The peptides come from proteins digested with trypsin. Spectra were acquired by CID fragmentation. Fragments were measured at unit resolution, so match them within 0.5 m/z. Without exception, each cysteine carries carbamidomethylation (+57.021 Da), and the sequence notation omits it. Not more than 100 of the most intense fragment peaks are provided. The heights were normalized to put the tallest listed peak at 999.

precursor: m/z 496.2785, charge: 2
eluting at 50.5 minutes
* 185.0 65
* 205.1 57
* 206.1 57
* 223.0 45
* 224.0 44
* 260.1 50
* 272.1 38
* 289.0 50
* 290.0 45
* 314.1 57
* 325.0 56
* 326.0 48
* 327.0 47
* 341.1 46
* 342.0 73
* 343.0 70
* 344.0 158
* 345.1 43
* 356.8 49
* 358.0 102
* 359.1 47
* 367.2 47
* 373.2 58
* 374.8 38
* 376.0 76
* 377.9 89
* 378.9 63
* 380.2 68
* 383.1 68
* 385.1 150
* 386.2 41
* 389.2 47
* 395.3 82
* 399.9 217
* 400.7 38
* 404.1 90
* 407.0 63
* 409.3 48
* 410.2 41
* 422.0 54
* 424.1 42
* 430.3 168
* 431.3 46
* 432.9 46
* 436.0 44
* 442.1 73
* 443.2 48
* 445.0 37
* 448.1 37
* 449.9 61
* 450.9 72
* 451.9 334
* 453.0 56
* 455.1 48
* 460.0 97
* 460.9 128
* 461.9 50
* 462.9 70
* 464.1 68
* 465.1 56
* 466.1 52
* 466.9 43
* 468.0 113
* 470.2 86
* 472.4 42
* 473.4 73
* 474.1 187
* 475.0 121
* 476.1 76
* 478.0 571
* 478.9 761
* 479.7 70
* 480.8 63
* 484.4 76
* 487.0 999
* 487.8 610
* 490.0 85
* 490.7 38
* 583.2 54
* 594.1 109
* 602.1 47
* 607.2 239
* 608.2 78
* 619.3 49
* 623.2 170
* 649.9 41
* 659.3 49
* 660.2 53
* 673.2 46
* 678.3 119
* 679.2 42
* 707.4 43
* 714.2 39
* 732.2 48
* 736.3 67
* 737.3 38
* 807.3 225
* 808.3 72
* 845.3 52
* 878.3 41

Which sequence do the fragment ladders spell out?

The precursor appears at m/z 496.2785 with charge 2+; its neutral mass is 990.542 Da.

y ions in order from the C-terminus, measured from water plus a proton (19.018):
y2 260.1: +241.1 = possibly K/Q + L/I (order not shown)
y3 407.0: +146.9 = possibly F, or M(+15.99)
y5 607.2: +200.2 = possibly A + E, or L/I + S, or T + V (order not shown)
y6 678.3: +71.1 = A
y7 807.3: +129.0 = E
y8 878.3: +71.0 = A
From the end of the y ladder to the whole peptide (MH+): 113.2 = L/I

b ions, from the N-terminus, starting at a proton (1.007):
b2 185.0: +184.0 = possibly A + L/I, or P + S (order not shown)
b3 314.1: +129.1 = E
b4 385.1: +71.0 = A
b? 732.2: +347.1 = residues not identified by this step
b? 845.3: +113.1 = L/I
The gap from the last b ion to the whole peptide (MH+, less water) is 128.2, which corresponds to K/Q

That gives LAEA{200.2}{146.9}L(K/Q); these steps do not settle the rest. L = Leu or Ile.

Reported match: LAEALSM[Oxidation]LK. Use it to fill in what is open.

The gap of 200.2 is LS, calculated 200.116.
The gap of 146.9 is M[Oxidation], calculated 147.035.
Its calculated mass is 990.542 Da, and the precursor gives 990.542.

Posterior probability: 0.98
Interpreted peaks: 185.0 (b2+); 260.1 (y2+); 314.1 (b3+); 367.2 (b4-H2O+); 385.1 (b4+); 386.2 (b4+ isotope); 395.3 (y7-H2O++); 404.1 (y7++); 407.0 (y3+); 470.2 (a5+); 487.0 (precursor-H2O++); 607.2 (y5+); 608.2 (y5+ isotope); 678.3 (y6+); 679.2 (y6+ isotope); 714.2 (b7-H2O+); 732.2 (b7+); 807.3 (y7+); 808.3 (y7+ isotope); 845.3 (b8+); 878.3 (y8+)